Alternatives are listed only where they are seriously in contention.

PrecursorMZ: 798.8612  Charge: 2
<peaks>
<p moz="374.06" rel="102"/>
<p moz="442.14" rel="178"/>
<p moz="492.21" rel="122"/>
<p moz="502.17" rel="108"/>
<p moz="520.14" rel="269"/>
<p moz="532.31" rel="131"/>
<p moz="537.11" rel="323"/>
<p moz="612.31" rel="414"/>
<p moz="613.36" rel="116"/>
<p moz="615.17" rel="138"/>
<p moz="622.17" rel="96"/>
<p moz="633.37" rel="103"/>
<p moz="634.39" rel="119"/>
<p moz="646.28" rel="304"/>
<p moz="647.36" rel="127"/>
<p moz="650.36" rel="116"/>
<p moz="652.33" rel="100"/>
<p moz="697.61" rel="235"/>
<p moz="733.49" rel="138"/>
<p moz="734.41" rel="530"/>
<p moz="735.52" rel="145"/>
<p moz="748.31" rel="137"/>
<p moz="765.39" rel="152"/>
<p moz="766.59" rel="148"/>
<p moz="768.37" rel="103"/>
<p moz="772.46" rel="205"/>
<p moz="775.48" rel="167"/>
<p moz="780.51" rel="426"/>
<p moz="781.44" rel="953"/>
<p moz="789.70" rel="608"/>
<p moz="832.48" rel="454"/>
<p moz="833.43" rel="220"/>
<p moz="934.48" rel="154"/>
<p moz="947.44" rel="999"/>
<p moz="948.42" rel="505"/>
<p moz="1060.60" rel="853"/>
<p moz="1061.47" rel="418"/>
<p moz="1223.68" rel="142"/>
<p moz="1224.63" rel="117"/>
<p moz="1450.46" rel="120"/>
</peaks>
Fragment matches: 532.31 = y5 | 646.28 = y6 | 775.48 = y7 | 832.48 = y8 | 947.44 = y9 | 1060.60 = y10 | 1223.68 = y11 | 612.31 = y11^2 | 374.06 = b4 | 537.11 = b5 | 650.36 = b6 | 765.39 = b7 | 520.14 = b5-NH3 | 633.37 = b6-NH3 | 748.31 = b7-NH3 | 934.48 = b9-NH3 | 789.70 = prec-H2O^2 | 647.36 = y6+i | 833.43 = y8+i | 948.42 = y9+i | 1061.47 = y10+i | 1224.63 = y11+i
Putative IDs:
1. SDGNYLDGENGTQVK, secure
Formula: C65H101N19O28
Mass error: +0.9 ppm
Explained intensity: 63%
Bond coverage: 7 of 14
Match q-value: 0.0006
Order taken from the database: S1-N4, G11-K15

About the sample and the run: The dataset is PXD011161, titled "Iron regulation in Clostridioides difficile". The sample comes from Clostridioides difficile 050-P50-2011. Conditions of this sample: material: cells (cytoplasmic proteome); genotype: wild type; treatment: low iron; dose: 0.2 µM iron; time: exponential growth phase; medium: Clostridium difficile minimal medium (CDMM). The protein sample was treated with trypsin for digestion. The instrument was LTQ Orbitrap Elite, and the fragmentation method was CID. Fragment tolerance: 0.5 m/z.